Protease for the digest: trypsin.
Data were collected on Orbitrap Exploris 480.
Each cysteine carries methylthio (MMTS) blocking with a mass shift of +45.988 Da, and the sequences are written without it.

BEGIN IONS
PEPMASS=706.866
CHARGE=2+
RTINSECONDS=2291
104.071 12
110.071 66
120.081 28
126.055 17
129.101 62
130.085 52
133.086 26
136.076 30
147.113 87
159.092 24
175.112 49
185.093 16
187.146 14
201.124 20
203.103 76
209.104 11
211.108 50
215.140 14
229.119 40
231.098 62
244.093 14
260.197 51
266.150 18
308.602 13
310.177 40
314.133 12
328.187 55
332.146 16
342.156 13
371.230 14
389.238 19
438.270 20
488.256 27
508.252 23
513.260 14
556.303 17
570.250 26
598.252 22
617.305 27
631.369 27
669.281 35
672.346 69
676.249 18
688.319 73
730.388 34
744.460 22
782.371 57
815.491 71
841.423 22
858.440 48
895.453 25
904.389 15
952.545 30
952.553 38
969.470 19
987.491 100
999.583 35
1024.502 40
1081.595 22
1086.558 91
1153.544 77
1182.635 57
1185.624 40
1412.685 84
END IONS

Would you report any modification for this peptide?
No modification to report.

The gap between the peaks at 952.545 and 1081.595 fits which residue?
The match is glutamate (E): gap 129.050, residue mass 129.043.

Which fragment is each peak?
147.113 → y1 +K
260.197 → y2 +I
389.238 → y3 +E
631.369 → y5 +LE
744.460 → y6 +L
815.491 → y7 +A
952.545 → y8 +H
1081.595 → y9 +E
1182.635 → y10 +T
231.098 → b2 +TE
332.146 → b3 +T
598.252 → b5 +EH
669.281 → b6 +A
782.371 → b7 +L
895.453 → b8 +L
1024.502 → b9 +E
1153.544 → b10 +E
130.085 → y1-NH3
371.230 → y3-H2O
314.133 → b3-H2O
203.103 → a2
570.250 → a5
209.104 → HA internal
110.071 → imm H

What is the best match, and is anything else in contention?
TETEHALLEEIK
Assignment confidence: firm
Competing matches: -

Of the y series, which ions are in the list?
y1, y2, y3, y5, y6, y7, y8, y9 and y10.

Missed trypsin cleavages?
It has none.